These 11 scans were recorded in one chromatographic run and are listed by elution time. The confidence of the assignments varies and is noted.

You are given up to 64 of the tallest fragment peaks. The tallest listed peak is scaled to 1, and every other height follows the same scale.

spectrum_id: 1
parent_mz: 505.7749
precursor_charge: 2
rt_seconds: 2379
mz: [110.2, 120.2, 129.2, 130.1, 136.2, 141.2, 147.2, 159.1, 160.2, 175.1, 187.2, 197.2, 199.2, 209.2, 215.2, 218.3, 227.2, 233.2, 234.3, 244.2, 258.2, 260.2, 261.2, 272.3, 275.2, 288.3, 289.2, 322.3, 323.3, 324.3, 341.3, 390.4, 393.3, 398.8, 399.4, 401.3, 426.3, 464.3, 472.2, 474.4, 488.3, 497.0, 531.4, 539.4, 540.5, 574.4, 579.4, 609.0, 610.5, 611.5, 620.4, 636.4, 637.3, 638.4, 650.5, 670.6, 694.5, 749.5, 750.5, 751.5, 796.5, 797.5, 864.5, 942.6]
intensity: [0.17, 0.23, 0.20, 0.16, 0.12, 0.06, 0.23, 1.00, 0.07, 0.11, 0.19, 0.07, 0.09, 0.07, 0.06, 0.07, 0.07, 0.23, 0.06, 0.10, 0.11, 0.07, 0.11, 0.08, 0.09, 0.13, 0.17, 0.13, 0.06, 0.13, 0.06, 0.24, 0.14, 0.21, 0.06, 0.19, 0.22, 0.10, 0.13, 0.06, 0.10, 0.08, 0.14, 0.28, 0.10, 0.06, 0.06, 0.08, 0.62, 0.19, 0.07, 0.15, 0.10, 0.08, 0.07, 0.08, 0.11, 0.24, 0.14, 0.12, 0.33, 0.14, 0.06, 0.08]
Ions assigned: 110.2 (Imm-H) | 129.2 (y1-H2O) | 147.2 (y1) | 159.1 (Imm-W) | 187.2 (a2) | 197.2 (b2-H2O) | 215.2 (b2) | 218.3 (y2) | 272.3 (y3-NH3) | 289.2 (y3) | 398.8 (y7^2) | 401.3 (b3) | 426.3 (y4) | 472.2 (b4) | 497.0 (prec-H2O^2) | 539.4 (y5) | 540.5 (y5 M+1) | 610.5 (y6) | 611.5 (y6 M+1) | 694.5 (a6) | 796.5 (y7) | 797.5 (y7 M+1) | 864.5 (b8)
Peptide: (+27.99)-SVWAIHAAK (fairly high, 85%); else something unlisted (very low, 15%)
Chemical formula: C47H71N13O12
Theoretical neutral mass: 1009.5345 Da
Intensity explained: 53%
Backbone bonds with an ion: 7 of 8
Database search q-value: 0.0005
Source protein: Nebulin (NEB, P20929)
Taxon: Homo sapiens

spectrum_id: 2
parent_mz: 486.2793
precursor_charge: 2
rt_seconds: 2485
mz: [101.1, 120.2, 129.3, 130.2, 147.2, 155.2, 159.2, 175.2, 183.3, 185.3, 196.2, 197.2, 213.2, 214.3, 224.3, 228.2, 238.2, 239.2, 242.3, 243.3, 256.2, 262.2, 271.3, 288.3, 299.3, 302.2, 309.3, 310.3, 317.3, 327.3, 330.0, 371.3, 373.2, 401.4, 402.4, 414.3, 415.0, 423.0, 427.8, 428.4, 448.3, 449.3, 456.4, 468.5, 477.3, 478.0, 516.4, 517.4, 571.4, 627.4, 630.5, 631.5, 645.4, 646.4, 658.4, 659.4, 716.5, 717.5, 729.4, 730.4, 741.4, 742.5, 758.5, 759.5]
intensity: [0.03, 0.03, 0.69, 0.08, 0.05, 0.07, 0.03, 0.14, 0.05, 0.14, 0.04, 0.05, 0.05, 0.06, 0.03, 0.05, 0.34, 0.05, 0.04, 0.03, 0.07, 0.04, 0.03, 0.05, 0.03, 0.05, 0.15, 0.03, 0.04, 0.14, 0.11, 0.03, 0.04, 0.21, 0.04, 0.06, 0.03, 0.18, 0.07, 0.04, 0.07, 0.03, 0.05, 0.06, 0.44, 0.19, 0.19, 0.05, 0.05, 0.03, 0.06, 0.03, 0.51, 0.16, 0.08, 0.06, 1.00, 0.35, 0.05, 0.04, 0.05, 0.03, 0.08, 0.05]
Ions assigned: 175.2 (y1) | 228.2 (a2) | 238.2 (b2-H2O) | 256.2 (b2) | 271.3 (y2-NH3) | 288.3 (y2) | 299.3 (a3) | 309.3 (b3-H2O) | 327.3 (b3) | 401.4 (y3) | 402.4 (y3 M+1) | 423.0 (y7^2) | 456.4 (b4) | 477.3 (prec-H2O^2) | 516.4 (y4) | 517.4 (y4 M+1) | 571.4 (b5) | 627.4 (y5-H2O) | 645.4 (y5) | 646.4 (y5 M+1) | 716.5 (y6) | 717.5 (y6 M+1)
Peptide: (+27.99)-VKAEDLLR (fairly high, 90%)
Chemical formula: C42H74N12O14
Theoretical neutral mass: 970.5447 Da
Intensity explained: 59%
Backbone bonds with an ion: 7 of 7
Source protein: Myosin-binding protein C, slow-type (MYBPC1, Q00872)
Taxon: Homo sapiens

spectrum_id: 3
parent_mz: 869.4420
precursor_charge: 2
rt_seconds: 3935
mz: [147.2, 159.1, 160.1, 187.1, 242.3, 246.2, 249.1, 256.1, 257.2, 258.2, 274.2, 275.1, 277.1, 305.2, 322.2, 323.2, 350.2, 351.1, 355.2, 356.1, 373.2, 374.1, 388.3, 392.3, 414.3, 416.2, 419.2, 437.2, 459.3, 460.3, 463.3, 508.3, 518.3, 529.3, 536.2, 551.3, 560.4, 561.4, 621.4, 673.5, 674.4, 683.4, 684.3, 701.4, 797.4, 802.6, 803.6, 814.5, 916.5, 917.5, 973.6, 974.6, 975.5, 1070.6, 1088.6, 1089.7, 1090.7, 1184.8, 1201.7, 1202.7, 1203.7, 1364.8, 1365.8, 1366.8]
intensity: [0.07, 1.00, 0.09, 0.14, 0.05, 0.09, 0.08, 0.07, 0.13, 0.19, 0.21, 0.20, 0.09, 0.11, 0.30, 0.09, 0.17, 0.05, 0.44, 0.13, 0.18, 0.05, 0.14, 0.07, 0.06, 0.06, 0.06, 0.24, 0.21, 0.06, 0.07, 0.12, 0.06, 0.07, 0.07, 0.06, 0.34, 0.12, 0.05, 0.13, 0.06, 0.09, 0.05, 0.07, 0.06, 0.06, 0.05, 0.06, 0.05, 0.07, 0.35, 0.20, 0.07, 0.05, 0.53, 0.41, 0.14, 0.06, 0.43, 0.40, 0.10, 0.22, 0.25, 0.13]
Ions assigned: 147.2 (y1) | 159.1 (Imm-W) | 187.1 (b2) | 257.2 (y2-H2O) | 258.2 (y2-NH3) | 355.2 (b3-H2O) | 356.1 (b3-H2O M+1) | 373.2 (b3) | 374.1 (b3 M+1) | 388.3 (y3) | 459.3 (y4) | 460.3 (y4 M+1) | 508.3 (a4) | 518.3 (b4-H2O) | 536.2 (b4) | 560.4 (y5) | 561.4 (y5 M+1) | 621.4 (a5) | 673.5 (y6) | 674.4 (y6 M+1) | 683.4 (y12^2) | 802.6 (y7) | 917.5 (y8) | 974.6 (y9) | 975.5 (y9 M+1) | 1184.8 (y11-H2O) | 1202.7 (y11) | 1203.7 (y11 M+1) | 1365.8 (y12) | 1366.8 (y12 M+1)
Peptide: VSWYLDGN(+0.98)EITAIQK (low, 50%); else VSWYLDGNEITAIQK selected as M+1 (low, 40%)
Source protein: Titin (TTN, Q8WZ42)
Taxon: Homo sapiens

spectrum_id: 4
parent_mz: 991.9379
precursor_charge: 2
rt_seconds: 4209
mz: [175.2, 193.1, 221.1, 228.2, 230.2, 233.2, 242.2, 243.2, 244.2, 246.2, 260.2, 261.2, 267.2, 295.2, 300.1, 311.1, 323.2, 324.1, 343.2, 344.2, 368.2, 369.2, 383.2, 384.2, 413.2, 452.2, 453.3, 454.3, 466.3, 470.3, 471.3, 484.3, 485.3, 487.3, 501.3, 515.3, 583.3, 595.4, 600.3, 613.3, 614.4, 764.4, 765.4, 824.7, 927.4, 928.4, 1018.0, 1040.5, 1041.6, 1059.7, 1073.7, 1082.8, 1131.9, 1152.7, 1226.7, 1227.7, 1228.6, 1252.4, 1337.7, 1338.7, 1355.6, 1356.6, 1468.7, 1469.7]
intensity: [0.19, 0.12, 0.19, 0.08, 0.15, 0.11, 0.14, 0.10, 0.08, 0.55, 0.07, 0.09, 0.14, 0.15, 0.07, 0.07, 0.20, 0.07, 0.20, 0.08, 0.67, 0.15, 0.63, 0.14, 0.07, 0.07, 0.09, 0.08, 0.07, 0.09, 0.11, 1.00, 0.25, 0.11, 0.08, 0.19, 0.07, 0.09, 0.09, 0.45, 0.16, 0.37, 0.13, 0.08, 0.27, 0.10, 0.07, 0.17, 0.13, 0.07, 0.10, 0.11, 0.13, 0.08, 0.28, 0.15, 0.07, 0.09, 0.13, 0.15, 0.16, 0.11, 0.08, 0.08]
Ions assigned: 175.2 (y1) | 193.1 (a2) | 221.1 (b2) | 228.2 (y2-H2O) | 246.2 (y2) | 368.2 (b3) | 369.2 (b3 M+1) | 383.2 (y3) | 384.2 (y3 M+1) | 466.3 (y4-H2O) | 484.3 (y4) | 485.3 (y4 M+1) | 487.3 (a4) | 515.3 (b4) | 595.4 (y5-H2O) | 600.3 (a5) | 613.3 (y5) | 614.4 (y5 M+1) | 764.4 (y6) | 765.4 (y6 M+1) | 927.4 (y7) | 928.4 (y7 M+1) | 1040.5 (y8) | 1041.6 (y8 M+1) | 1226.7 (y10) | 1227.7 (y10 M+1) | 1337.7 (y11-H2O) | 1338.7 (y11-NH3) | 1355.6 (y11) | 1356.6 (y11 M+1) | 1468.7 (y12) | 1469.7 (y12 M+1)
Peptide: GYFFIEGELYC(+47.98)ETHAR (fairly high, 90%)
Chemical formula: C89H123N21O29S
Theoretical neutral mass: 1981.8516 Da
Intensity explained: 70%
Backbone bonds with an ion: 13 of 15
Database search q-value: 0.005
Source protein: PDZ and LIM domain protein 3 (PDLIM3, Q53GG5)
Taxon: Homo sapiens

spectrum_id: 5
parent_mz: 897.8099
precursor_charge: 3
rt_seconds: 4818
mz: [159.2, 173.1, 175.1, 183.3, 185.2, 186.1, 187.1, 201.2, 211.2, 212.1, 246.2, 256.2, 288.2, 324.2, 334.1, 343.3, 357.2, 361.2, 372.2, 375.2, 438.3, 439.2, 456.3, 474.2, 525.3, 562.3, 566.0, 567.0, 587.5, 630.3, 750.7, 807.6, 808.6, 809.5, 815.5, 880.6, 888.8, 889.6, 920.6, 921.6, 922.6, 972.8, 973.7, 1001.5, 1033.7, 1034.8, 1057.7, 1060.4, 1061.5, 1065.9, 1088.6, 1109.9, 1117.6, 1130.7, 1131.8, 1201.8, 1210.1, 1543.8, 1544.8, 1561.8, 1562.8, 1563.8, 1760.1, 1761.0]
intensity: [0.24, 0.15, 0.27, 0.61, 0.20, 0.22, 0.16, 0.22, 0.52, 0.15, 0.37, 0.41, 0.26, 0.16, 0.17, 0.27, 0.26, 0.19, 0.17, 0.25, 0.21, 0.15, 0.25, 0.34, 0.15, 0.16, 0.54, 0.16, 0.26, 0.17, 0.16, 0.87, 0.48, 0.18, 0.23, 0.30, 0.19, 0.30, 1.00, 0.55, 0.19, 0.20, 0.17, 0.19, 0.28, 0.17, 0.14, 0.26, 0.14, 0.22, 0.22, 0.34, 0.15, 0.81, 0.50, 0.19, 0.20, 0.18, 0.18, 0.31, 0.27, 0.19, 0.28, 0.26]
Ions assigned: 159.2 (Imm-W) | 175.1 (b2) | 246.2 (y2) | 256.2 (b3-H2O) | 343.3 (b4-H2O) | 357.2 (y3-H2O) | 361.2 (b4) | 375.2 (y3) | 456.3 (b5-H2O or y4-H2O) | 474.2 (b5 or y4) | 566.0 (y10^2) | 587.5 (y5) | 630.3 (y18^3) | 807.6 (y7) | 808.6 (y7 M+1) | 880.6 (y17^2) | 920.6 (y8) | 921.6 (y8 M+1) | 1033.7 (y9) | 1034.8 (y9 M+1) | 1065.9 (y20^2) | 1109.9 (y21^2 or b22^2) | 1130.7 (y10) | 1131.8 (y10 M+1) | 1210.1 (y23^2) | 1543.8 (b16-H2O) | 1544.8 (b16-H2O M+1) | 1561.8 (b16) | 1562.8 (b16 M+1) | 1760.1 (y17) | 1761.0 (y17 M+1)
Peptide: SSVSLSWGKPAYD(-18.01)GGSPIIGYLVEVK (low, 50%); else SSVSLSWGKPAYDGGS(-18.01)PIIGYLVEVK (very low, 15%); else SSVS(-18.01)LSWGKPAYDGGSPIIGYLVEVK (very low, 10%); else something unlisted (very low, 25%)

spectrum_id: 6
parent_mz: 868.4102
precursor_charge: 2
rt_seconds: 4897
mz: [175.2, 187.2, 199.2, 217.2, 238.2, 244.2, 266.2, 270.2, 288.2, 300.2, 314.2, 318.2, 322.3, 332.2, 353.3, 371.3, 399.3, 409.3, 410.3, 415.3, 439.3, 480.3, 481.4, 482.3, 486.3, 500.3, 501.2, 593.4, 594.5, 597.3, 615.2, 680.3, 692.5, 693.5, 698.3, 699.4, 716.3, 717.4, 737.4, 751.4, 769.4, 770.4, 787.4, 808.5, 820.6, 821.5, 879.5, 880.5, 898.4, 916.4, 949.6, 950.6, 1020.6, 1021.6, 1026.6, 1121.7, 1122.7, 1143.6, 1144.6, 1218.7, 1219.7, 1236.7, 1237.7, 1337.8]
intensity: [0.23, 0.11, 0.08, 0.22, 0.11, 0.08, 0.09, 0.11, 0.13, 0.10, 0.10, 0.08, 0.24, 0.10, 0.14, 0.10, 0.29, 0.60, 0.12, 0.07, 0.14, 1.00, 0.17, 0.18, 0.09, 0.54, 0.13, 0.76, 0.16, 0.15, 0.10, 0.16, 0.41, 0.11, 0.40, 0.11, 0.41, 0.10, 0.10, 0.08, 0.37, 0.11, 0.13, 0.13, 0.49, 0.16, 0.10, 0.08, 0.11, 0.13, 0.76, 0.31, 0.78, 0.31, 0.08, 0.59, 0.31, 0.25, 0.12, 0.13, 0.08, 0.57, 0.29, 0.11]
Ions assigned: 175.2 (y1) | 266.2 (b3-H2O) | 322.3 (y2) | 371.3 (a4) | 399.3 (b4) | 409.3 (y3) | 410.3 (y3 M+1) | 480.3 (y4) | 481.4 (y4 M+1) | 482.3 (b5-H2O) | 500.3 (b5) | 501.2 (b5 M+1) | 593.4 (y5) | 594.5 (y5 M+1) | 597.3 (b6-H2O) | 615.2 (b6) | 692.5 (y6) | 693.5 (y6 M+1) | 698.3 (b7-H2O) | 699.4 (b7-H2O M+1) | 716.3 (b7) | 717.4 (b7 M+1) | 769.4 (b8-H2O) | 770.4 (b8-H2O M+1) | 787.4 (b8) | 820.6 (y7) | 821.5 (y7 M+1) | 898.4 (b9-H2O) | 916.4 (b9) | 949.6 (y8) | 950.6 (y8 M+1) | 1020.6 (y9) | 1021.6 (y9 M+1) | 1026.6 (b10-H2O) | 1121.7 (y10) | 1122.7 (y10 M+1) | 1143.6 (b11) | 1144.6 (b11 M+1) | 1218.7 (y11-H2O) | 1236.7 (y11) | 1237.7 (y11 M+1) | 1337.8 (y12)
Peptide: ET(-18.01)ADTDTAEQVIASFR (low, 45%); else E(-18.01)TADTDTAEQVIASFR (very low, 25%); else ETAD(-18.01)TDTAEQVIASFR (very low, 15%); else something unlisted (very low, 15%)

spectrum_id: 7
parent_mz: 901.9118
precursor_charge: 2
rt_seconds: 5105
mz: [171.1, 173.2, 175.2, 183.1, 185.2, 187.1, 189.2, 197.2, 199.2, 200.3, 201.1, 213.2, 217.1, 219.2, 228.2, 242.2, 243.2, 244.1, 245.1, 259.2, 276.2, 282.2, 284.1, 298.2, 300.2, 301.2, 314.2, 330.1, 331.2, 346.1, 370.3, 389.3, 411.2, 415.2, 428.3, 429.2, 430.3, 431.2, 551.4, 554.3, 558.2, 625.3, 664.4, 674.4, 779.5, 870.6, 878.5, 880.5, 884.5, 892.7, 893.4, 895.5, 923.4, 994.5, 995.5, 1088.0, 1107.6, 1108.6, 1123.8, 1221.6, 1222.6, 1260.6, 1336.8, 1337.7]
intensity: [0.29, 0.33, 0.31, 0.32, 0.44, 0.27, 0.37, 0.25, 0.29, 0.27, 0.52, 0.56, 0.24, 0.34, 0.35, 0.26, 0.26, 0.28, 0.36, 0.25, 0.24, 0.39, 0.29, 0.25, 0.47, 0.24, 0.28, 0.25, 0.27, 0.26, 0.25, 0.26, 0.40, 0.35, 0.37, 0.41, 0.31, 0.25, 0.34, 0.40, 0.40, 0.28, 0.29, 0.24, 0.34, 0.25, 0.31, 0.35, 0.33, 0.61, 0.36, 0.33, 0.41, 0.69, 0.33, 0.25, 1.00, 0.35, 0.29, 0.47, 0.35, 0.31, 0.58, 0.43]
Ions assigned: 185.2 (a2) | 213.2 (b2) | 219.2 (y2) | 282.2 (b3-H2O) | 300.2 (b3) | 411.2 (b4-H2O) | 429.2 (b4) | 554.3 (b10^2) | 558.2 (b5) | 880.5 (y8) | 892.7 (prec-H2O^2) | 923.4 (b8) | 994.5 (b9) | 995.5 (b9 M+1) | 1107.6 (b10) | 1108.6 (b10 M+1) | 1221.6 (b11) | 1222.6 (b11 M+1) | 1336.8 (b12) | 1337.7 (b12 M+1)
Peptide: (+27.99)-AISEELDHALNDM(+15.99)TSI (fairly high, 90%)
Chemical formula: C74H119N19O31S
Theoretical neutral mass: 1801.8040 Da
Intensity explained: 42%
Backbone bonds with an ion: 10 of 15
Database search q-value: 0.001

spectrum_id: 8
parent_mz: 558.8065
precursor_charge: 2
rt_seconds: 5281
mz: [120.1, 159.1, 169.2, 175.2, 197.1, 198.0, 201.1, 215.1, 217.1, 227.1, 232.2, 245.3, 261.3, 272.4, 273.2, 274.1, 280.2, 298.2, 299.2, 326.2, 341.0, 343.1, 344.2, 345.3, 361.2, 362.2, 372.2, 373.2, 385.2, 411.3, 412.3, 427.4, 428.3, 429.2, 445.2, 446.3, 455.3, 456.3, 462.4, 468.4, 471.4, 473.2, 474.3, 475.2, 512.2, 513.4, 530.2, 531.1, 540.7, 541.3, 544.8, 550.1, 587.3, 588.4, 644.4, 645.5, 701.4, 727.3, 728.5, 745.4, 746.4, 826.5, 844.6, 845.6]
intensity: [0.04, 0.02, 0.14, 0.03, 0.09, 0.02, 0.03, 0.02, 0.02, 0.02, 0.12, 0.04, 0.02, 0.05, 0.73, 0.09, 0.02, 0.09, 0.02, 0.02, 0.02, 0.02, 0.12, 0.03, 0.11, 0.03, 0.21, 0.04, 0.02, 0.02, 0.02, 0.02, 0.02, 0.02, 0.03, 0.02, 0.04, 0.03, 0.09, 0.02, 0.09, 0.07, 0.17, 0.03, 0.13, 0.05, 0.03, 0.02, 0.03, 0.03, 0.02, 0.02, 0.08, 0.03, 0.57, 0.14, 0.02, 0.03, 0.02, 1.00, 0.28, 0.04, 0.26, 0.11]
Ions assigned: 120.1 (Imm-F) | 175.2 (y1) | 215.1 (y2-NH3) | 232.2 (y2) | 245.3 (a2) | 273.2 (b2) | 344.2 (a3 or y3-NH3) | 361.2 (y3) | 362.2 (y3 M+1) | 372.2 (b3) | 445.2 (a4) | 455.3 (b4-H2O) | 462.4 (y9-H2O^2) | 471.4 (y9^2) | 473.2 (b4) | 474.3 (y4) | 475.2 (y4 M+1) | 512.2 (b5-H2O) | 513.4 (b5-H2O M+1) | 530.2 (b5) | 587.3 (y5) | 588.4 (y5 M+1) | 644.4 (y6) | 645.5 (y6 M+1) | 727.3 (y7-H2O) | 745.4 (y7) | 746.4 (y7 M+1) | 826.5 (y8-H2O) | 844.6 (y8) | 845.6 (y8 M+1)
Peptide: (+27.99)-FPVTGLIEGR (fairly high, 85%); else something unlisted (very low, 15%)
Chemical formula: C51H81N13O15
Theoretical neutral mass: 1115.5975 Da
Intensity explained: 81%
Backbone bonds with an ion: 9 of 9
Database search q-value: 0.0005
Source protein: Myomesin-1 (MYOM1, P52179)
Taxon: Homo sapiens

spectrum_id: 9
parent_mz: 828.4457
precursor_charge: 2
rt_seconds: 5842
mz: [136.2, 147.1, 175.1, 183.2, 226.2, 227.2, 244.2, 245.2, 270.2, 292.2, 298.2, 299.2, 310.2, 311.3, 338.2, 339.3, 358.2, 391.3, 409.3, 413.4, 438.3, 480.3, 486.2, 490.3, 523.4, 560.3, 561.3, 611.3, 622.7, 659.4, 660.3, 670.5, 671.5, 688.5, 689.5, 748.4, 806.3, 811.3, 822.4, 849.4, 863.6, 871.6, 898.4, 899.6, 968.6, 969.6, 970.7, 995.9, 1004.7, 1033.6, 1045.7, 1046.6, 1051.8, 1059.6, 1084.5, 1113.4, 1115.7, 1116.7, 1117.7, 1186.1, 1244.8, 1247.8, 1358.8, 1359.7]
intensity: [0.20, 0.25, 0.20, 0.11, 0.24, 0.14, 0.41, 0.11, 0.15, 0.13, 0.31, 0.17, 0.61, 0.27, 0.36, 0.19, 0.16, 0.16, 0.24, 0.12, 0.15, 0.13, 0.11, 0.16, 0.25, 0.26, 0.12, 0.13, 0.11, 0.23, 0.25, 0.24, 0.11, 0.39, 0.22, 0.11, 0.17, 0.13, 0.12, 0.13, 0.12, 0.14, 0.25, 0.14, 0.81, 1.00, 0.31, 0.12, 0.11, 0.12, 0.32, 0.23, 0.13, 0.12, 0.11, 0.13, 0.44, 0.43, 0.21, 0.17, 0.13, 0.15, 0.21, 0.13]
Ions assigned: 136.2 (Imm-Y) | 147.1 (y1) | 270.2 (a3) | 292.2 (y2-H2O) | 298.2 (b3) | 310.2 (y2) | 391.3 (y3-H2O) | 409.3 (y3) | 413.4 (b4) | 480.3 (y4) | 523.4 (b5-H2O or b9^2) | 611.3 (y5) | 622.7 (y10^2) | 670.5 (b6-H2O) | 671.5 (b6-H2O M+1) | 688.5 (b6) | 689.5 (b6 M+1) | 871.6 (y7) | 898.4 (b8) | 899.6 (b8 M+1) | 968.6 (y8) | 1045.7 (b9) | 1046.6 (b9 M+1) | 1115.7 (y9) | 1247.8 (b11) | 1358.8 (y11) | 1359.7 (y11 M+1)
Peptide: (+27.99)-GLVDKFPLFMAVYK (fairly high, 85%); else something unlisted (very low, 15%)
Chemical formula: C81H122N16O19S
Theoretical neutral mass: 1654.8793 Da
Intensity explained: 47%
Backbone bonds with an ion: 11 of 13
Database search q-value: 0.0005
Source protein: Glycerol-3-phosphate dehydrogenase [NAD(+)], cytoplasmic (GPD1, P21695)
Taxon: Homo sapiens

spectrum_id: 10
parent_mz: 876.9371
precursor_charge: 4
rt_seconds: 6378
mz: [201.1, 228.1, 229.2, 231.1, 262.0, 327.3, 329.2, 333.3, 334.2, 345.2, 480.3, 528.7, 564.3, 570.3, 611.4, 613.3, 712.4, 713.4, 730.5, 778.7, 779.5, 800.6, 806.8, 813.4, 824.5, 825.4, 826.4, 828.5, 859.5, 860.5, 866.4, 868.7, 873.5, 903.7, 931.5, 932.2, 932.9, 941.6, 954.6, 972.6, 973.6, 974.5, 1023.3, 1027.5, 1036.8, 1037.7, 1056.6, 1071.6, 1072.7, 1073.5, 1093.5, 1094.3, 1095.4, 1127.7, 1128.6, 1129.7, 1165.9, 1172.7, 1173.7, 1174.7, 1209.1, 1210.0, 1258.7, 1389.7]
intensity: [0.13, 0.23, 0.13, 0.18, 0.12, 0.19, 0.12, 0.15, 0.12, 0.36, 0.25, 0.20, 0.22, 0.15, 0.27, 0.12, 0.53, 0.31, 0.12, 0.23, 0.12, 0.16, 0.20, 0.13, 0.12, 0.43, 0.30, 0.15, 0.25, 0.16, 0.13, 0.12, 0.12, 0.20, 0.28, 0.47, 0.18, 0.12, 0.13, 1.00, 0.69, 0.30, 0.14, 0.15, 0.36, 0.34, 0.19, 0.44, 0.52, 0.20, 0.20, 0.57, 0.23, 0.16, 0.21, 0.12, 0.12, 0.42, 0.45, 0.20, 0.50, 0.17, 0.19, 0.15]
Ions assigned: 228.1 (b2 or b4^2) | 327.3 (b3) | 333.3 (y3) | 480.3 (y4) | 564.3 (b10^2) | 570.3 (b5) | 611.4 (y5) | 712.4 (y6) | 713.4 (y6 M+1) | 778.7 (b21^3) | 825.4 (y7) | 828.5 (b7) | 859.5 (b15^2) | 931.5 (b17^2) | 941.6 (b8) | 954.6 (y8-H2O) | 972.6 (y8) | 973.6 (y8 M+1) | 1027.5 (b19-H2O^2) | 1036.8 (b19^2) | 1056.6 (b9) | 1071.6 (y9) | 1093.5 (b20^2 or y29^3) | 1127.7 (b10) | 1172.7 (y10) | 1389.7 (b12)
Peptide: LNVKN(+0.98)EELDAMMKEASGPINFTVFLTMFGEK (medium, 75%); else LN(+0.98)VKNEELDAMMKEASGPINFTVFLTMFGEK (very low, 25%)
Source protein: Myosin regulatory light chain 11 (MYL11, Q96A32)
Taxon: Homo sapiens

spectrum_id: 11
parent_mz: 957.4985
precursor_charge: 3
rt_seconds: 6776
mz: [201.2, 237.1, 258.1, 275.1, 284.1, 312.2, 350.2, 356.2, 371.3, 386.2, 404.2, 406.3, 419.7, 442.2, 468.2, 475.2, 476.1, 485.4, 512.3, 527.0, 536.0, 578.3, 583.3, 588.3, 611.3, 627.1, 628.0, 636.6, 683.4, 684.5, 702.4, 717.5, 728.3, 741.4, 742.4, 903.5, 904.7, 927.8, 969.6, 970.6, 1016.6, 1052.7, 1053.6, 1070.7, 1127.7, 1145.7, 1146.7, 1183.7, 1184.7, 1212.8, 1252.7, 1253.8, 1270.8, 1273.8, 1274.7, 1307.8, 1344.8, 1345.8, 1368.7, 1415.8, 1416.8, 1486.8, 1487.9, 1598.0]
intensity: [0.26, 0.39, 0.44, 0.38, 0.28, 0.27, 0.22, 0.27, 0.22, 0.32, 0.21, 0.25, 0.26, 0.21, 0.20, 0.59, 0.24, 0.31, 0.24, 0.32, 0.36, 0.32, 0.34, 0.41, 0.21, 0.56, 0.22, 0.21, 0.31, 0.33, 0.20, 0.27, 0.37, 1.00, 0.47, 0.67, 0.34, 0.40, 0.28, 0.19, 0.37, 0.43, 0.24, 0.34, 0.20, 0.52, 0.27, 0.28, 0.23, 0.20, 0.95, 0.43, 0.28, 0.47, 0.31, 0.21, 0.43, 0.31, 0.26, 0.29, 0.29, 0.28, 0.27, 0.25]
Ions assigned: 237.1 (b2) | 275.1 (y2) | 350.2 (b3) | 371.3 (b6^2) | 404.2 (y3) | 475.2 (y4) | 476.1 (y4 M+1) | 485.4 (b8^2) | 536.0 (b9^2) | 578.3 (b5) | 588.3 (y5) | 717.5 (y6) | 728.3 (b13^2) | 741.4 (b6) | 742.4 (b6 M+1) | 903.5 (y7) | 904.7 (y7 M+1) | 927.8 (b17^2) | 969.6 (b8) | 970.6 (b8 M+1) | 1016.6 (y8) | 1052.7 (b9-H2O) | 1053.6 (b9-H2O M+1) | 1070.7 (b9) | 1127.7 (y9-H2O) | 1145.7 (y9) | 1183.7 (b10) | 1184.7 (b10 M+1) | 1252.7 (b11-H2O) | 1253.8 (b11-H2O M+1) | 1270.8 (b11) | 1273.8 (y10) | 1274.7 (y10 M+1) | 1344.8 (y11) | 1345.8 (y11 M+1) | 1415.8 (y12) | 1416.8 (y12 M+1) | 1486.8 (y13) | 1487.9 (y13 M+1)
Peptide: HVLVEYPMTLSLAAAQELWELAEQK selected as M+1 (fairly high, 90%)
Chemical formula: C131H205N31O39S
Theoretical neutral mass: 2868.4732 Da
Intensity explained: 68%
Backbone bonds with an ion: 20 of 24
Source protein: Biliverdin reductase A (BLVRA, P53004)
Taxon: Homo sapiens

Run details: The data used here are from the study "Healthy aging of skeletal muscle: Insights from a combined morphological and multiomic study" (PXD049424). Organism: Homo sapiens. Sample details: material: skeletal muscle biopsy; clinical group: healthy (no neuromuscular disorder); extract: whole tissue protein lysate, tryptic digest. Peptides were produced with trypsin as the protease. The measurements used Orbitrap Fusion Lumos as the mass spectrometer and HCD for fragmentation. Fragment m/z values are accurate only to about 0.5.